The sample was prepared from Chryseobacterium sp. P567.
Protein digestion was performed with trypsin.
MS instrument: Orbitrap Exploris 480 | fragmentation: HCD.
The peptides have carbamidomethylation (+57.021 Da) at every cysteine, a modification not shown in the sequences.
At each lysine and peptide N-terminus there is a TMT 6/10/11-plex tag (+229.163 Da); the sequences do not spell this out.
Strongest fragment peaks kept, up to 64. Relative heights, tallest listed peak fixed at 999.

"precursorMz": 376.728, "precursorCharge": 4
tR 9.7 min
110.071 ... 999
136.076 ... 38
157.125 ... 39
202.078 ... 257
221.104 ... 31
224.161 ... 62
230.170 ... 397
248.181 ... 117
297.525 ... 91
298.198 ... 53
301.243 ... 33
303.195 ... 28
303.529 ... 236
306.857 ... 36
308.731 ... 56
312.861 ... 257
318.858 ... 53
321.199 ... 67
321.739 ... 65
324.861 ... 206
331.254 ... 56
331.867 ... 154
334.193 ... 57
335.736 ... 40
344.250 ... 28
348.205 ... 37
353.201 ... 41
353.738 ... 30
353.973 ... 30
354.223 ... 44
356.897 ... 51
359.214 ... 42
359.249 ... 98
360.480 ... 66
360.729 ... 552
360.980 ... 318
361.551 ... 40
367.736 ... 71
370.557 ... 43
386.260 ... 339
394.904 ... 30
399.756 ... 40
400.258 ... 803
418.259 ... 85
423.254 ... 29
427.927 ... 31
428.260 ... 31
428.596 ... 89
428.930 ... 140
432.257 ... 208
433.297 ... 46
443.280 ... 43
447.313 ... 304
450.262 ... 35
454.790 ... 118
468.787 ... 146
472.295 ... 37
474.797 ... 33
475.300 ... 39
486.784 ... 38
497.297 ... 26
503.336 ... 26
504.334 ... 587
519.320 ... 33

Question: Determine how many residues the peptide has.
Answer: Its length is 7 residues.

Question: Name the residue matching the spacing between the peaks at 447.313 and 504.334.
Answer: Observed difference: 57.021. Matching residue: glycine (G). Residue mass: 57.021.

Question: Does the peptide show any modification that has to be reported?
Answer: Yes, the peptide bears oxidation on M1.

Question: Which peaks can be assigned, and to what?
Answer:
ion	m/z
y2 +AK	447.313
y2++	224.161
y3 +G	504.334
y4++ +H	321.199
b2++ +M[Oxidation]K	367.736
b3++ +E	432.257
b4+++ +H	334.193
b5+++ +G	353.201
y1-NH3	359.249
b3-H2O++	423.254
p-CH4SO++++	360.729
immonium H	110.071
cleaved tag	230.170
p-CH4SO++++ isotope	360.980

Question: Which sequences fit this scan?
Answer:
1. M[Oxidation]KEHGAK - probable

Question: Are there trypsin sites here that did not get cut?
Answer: 1, namely after K2.

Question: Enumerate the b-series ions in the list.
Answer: b2, b3, b4 and b5.

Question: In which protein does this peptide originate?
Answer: Phosphoenolpyruvate carboxykinase (ATP) (pckA, A0A1Z3W7W2, Chryseobacterium indologenes), residues 422 to 428 (shared; other genes: 1).